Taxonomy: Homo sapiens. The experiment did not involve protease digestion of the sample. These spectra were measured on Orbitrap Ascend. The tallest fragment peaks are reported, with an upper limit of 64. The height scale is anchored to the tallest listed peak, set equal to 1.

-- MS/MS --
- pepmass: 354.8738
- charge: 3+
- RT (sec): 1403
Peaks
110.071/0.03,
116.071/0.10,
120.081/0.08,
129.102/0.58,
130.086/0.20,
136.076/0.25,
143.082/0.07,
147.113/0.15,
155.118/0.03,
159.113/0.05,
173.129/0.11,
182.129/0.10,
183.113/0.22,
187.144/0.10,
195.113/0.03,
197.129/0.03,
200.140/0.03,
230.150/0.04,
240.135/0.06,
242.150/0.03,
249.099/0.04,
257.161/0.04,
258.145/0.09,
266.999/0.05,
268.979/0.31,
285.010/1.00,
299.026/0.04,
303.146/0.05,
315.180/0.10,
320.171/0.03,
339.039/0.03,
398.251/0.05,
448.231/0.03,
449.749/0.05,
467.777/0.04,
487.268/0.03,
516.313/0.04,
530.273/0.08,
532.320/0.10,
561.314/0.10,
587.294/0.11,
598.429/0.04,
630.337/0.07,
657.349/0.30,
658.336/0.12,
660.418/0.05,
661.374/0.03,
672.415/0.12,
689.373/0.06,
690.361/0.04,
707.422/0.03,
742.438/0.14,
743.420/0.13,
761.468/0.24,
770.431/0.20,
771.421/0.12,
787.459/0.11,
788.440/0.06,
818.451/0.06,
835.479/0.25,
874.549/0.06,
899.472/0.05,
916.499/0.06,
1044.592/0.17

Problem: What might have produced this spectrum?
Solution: QVYRGALQK
Est. probability: 0.99

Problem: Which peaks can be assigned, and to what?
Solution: y1-H2O at 129.102 | b6-H2O at 657.349 | y7 at 835.479 | Y immonium at 136.076 | b7-H2O at 770.431 | y1-NH3 at 130.086 | y1 at 147.113 | y6 at 672.415 | b6-NH3 at 658.336 | b7-NH3 at 771.421 | b5-NH3 at 587.294 | y2-NH3 at 258.145 | b4-NH3 at 530.273 | y7-NH3 at 818.451 | b8 at 916.499 | b7 at 788.440 | b8-H2O++ at 449.749 | int. RGAL at 398.251 | b8-NH3 at 899.472 | y2-H2O at 257.161 | y5 at 516.313 | y8++ at 467.777 | y4++ at 230.150 | int. GAL at 242.150 | a2 at 200.140 | int. YRGA at 448.231

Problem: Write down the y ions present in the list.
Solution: y1, y4, y5, y6, y7 and y8.

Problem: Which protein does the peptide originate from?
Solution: Interferon-induced GTP-binding protein Mx1 (MX1, P20591), residues 536 to 544.

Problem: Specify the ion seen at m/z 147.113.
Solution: At m/z 147.113: y1, corresponding to the last residue (K), charge 1+.

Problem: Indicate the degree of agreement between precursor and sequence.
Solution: The calculated m/z equals 354.8733; accordingly, the error equals +1.3 ppm.